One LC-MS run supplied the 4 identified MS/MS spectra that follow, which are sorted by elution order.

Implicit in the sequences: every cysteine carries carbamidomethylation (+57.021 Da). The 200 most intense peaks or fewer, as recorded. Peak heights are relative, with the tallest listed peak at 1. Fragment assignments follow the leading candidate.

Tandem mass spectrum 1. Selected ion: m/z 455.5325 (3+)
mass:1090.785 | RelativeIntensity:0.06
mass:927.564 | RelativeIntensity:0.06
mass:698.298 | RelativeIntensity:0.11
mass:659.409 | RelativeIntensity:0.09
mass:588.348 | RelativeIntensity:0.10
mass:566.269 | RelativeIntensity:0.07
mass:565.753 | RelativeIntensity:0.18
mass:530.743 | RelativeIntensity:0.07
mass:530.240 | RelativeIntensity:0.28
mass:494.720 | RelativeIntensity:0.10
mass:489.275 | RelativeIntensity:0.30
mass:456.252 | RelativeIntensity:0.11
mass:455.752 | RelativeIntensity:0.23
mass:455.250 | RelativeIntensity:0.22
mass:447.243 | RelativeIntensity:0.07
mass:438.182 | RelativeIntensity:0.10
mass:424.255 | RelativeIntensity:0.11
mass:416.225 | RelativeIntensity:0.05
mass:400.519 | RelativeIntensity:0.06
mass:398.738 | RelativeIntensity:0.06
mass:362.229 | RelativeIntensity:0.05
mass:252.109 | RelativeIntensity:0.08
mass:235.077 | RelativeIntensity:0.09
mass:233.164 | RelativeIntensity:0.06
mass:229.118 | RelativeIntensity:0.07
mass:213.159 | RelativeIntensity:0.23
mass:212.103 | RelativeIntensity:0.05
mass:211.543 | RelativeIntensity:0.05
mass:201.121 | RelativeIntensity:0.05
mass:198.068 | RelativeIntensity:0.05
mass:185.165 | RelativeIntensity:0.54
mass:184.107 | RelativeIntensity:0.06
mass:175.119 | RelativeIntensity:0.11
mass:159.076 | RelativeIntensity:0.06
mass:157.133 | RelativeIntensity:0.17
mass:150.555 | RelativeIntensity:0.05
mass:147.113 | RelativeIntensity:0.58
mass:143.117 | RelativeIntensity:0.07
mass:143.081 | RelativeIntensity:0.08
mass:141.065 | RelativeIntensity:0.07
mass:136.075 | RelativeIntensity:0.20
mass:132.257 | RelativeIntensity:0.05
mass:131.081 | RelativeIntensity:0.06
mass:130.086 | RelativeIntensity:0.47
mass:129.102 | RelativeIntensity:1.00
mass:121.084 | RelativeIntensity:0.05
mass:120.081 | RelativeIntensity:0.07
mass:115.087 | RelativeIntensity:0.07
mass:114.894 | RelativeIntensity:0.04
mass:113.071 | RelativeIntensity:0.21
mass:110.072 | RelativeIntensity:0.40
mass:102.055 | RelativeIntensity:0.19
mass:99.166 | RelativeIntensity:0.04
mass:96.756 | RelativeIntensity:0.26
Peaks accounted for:
- 147.11: y1
- 438.18: y7 2+
- 494.72: y8 2+
- 530.24: y9 2+
- 565.75: y10 2+
- 235.08: b2
- 129.10: y1-H2O
- 130.09: y1-NH3
- 102.06: imm. E
- 110.07: imm. H
- 530.74: y9 2+ iso1
Proposed peptide: M[+15.9949]SAAIDHSEMEK 0.90
Elemental formula: C54H89N15O22S2
Error: +0.6 ppm

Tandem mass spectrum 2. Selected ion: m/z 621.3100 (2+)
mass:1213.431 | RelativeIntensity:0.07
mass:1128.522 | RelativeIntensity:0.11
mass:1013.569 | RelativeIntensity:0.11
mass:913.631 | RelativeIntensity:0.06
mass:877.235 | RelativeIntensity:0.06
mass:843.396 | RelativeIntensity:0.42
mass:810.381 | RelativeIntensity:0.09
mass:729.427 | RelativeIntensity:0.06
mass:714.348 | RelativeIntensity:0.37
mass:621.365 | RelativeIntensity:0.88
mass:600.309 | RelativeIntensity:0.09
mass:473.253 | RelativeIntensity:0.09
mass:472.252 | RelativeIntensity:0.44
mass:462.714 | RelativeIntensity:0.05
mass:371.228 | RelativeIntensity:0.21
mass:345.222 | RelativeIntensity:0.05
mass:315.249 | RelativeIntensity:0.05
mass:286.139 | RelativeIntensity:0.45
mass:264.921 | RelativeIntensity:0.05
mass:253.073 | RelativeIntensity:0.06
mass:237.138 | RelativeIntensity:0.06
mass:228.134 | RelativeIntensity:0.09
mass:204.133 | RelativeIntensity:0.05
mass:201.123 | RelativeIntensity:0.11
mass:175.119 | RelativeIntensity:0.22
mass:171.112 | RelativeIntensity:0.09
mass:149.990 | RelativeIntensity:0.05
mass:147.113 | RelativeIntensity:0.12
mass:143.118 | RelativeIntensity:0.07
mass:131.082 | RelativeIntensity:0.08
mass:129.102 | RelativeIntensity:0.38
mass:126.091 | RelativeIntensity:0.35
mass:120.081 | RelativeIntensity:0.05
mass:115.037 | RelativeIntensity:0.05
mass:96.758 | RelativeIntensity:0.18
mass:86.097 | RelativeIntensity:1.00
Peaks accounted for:
- 175.12: y1
- 472.25: y4
- 600.31: y5
- 714.35: y6
- 843.40: y7
- 1128.52: y10
- 171.11: b2
- 286.14: b3
- 143.12: a2
- 86.10: imm. L/I
- 473.25: y4 iso1
Proposed peptide: IGDIENQPAER 0.99
Elemental formula: C51H84N16O20
Error: +0.5 ppm

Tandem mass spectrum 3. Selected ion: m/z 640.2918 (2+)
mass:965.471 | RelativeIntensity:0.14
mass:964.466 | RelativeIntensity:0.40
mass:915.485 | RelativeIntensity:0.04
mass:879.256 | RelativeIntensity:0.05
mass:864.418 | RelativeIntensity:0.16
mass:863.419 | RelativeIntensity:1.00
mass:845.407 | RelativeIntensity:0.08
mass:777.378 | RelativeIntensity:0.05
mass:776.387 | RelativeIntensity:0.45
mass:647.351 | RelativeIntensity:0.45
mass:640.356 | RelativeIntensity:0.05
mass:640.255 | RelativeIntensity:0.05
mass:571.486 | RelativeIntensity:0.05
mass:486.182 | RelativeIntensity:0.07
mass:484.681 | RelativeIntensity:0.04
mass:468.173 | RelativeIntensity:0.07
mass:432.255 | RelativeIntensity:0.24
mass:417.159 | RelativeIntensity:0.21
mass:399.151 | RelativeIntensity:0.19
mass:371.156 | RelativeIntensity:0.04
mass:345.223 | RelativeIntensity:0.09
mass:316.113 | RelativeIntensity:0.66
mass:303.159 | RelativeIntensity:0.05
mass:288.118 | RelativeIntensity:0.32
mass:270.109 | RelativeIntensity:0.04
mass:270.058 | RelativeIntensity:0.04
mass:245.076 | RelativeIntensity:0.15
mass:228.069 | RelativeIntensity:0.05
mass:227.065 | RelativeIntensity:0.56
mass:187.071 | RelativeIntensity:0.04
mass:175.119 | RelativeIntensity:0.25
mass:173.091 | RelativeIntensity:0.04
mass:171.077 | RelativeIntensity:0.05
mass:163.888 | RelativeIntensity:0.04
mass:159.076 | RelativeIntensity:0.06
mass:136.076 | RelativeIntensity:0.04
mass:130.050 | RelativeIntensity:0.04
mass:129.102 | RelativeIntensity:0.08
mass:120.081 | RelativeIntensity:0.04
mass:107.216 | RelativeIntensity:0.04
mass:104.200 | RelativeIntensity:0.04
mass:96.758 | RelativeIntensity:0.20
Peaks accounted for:
- 175.12: y1
- 345.22: y3
- 432.26: y4
- 647.35: y6
- 776.39: y7
- 863.42: y8
- 964.47: y9
- 130.05: b1
- 245.08: b2
- 316.11: b3
- 417.16: b4
- 845.41: y8-H2O
- 227.07: b2-H2O
- 399.15: b4-H2O
- 486.18: b5-H2O
- 288.12: a3
- 159.08: internal DA-CO
- 173.09: internal AT
- 187.07: internal DA
- 228.07: b2-H2O iso1
- 864.42: y8 iso1
- 965.47: y9 iso1
Proposed peptide: [+42.0106]-SDATSESQSGLR 0.99
Elemental formula: C49H82N16O24
Error: +0.2 ppm

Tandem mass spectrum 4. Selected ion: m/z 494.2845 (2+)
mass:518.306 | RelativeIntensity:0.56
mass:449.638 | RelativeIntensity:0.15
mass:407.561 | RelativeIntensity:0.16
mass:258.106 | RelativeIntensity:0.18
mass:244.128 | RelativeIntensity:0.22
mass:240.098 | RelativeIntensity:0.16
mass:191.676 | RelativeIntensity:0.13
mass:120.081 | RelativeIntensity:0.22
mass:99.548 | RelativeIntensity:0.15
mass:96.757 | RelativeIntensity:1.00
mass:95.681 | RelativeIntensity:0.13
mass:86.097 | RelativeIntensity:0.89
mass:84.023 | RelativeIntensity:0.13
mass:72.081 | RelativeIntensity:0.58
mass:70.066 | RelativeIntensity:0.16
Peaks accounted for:
- 518.31: y4
- 258.11: b3
- 240.10: b3-H2O
- 244.13: internal SGV
- 70.07: imm. P
- 72.08: imm. V
- 86.10: imm. L/I
- 120.08: imm. F
Proposed peptide: [+42.0106]-ASGVLPFVR 0.90
Elemental formula: C46H74N12O12
Error: -0.5 ppm

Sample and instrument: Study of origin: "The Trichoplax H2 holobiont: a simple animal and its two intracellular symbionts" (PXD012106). Sample species: Trichoplax sp. H2. Sample conditions: material: whole animals. Digestion protease: trypsin. Recorded with HCD fragmentation (instrument: Q Exactive).